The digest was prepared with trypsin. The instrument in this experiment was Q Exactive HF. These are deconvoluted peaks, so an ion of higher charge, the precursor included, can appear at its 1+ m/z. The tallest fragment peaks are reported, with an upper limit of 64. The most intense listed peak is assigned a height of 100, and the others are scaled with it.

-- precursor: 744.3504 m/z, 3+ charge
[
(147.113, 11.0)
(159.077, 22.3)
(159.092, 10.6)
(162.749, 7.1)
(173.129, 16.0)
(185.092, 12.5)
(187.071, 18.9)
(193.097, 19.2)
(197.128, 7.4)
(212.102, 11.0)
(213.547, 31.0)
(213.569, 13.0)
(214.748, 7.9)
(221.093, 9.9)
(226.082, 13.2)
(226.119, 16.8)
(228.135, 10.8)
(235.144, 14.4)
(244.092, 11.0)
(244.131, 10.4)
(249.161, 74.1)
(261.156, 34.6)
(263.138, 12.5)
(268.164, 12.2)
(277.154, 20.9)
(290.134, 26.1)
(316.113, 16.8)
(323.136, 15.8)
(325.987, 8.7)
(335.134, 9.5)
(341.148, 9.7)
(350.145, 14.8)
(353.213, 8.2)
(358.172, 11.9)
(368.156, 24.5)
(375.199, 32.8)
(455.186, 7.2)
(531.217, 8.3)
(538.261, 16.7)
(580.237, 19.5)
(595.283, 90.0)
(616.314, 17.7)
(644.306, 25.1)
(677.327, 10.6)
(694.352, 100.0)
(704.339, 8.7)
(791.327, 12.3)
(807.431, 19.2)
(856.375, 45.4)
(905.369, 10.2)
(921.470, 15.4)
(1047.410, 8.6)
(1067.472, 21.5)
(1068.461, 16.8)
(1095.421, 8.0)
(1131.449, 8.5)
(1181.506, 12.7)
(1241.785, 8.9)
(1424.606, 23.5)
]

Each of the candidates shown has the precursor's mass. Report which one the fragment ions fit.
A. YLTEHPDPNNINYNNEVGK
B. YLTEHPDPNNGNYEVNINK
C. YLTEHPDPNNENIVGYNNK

Answer: C

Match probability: 0.99
Assigned peaks:
ion	m/z
y1	147.11
int. GY-CO	193.10
int. PN	212.10
int. GY	221.09
int. NE-H2O	226.08
int. NI	228.14
int. NE	244.09
y2-NH3	244.13
a2	249.16
y2	261.16
b2	277.15
int. GYN	335.13
int. HPD	350.15
y3-NH3	358.17
int. TEH	368.16
y3	375.20
int. PNNE	455.19
y4	538.26
y5	595.28
b5	644.31
y6-NH3	677.33
y6	694.35
y7	807.43
b7	856.38
y8	921.47
b9	1067.47
b10	1181.51
b12	1424.61